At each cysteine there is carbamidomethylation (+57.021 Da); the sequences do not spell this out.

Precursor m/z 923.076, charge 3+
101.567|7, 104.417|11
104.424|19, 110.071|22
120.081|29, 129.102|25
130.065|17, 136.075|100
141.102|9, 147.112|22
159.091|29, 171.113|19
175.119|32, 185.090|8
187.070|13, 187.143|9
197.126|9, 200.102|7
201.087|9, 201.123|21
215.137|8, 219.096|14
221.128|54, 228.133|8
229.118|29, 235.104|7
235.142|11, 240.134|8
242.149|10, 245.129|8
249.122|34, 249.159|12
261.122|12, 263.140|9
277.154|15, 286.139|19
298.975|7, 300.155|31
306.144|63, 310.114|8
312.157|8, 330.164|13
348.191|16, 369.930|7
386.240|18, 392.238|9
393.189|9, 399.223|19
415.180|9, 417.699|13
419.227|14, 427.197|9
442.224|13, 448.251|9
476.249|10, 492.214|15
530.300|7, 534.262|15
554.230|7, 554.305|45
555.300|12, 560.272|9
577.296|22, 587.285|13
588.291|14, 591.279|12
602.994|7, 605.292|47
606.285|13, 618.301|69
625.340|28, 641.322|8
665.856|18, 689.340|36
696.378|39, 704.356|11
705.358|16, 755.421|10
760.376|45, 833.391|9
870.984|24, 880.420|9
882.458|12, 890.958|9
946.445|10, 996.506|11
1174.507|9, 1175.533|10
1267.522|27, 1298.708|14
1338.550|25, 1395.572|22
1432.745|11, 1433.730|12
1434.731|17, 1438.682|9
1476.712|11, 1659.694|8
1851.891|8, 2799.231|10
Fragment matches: 175.119: y1, 393.189: y3, 618.301: y5, 689.340: y6, 760.376: y7, 946.445: y8, 249.122: b2, 1267.522: b10, 1338.550: b11, 1395.572: b12, 554.305: y5-CH4SO, 625.340: y6-CH4SO, 696.378: y7-CH4SO, 882.458: y8-CH4SO, 221.128: a2, 240.134: int AAP, 120.081: imm F, 159.091: imm W
Sequences that fit: {"TFICSEREEDAGPTNNWAAPQAM[Oxidation]R": "highly likely, 90%"}
Modifications: oxidation on M23 | Elemental formula: C115H175N35O41S2 | Calculated mass: 2766.2126 Da | Share of listed intensity explained: 32% | Backbone bonds with an ion: 10 of 23 | Protein: Phosphoenolpyruvate carboxykinase [GTP] (pckG, Q7WJQ9) | Protein positions: 90-113 | Taxon: Bordetella bronchiseptica | Order not shown by the fragments: T1-F2, I3-D10, P13-N16, P20-Q21, A22-M23

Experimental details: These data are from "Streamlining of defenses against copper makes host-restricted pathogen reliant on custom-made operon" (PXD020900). The sample comes from Bordetella bronchiseptica. The sample: material: cells; medium: Stainer-Scholte medium. The proteins had been digested by trypsin. Measurements were performed with Q Exactive as the instrument.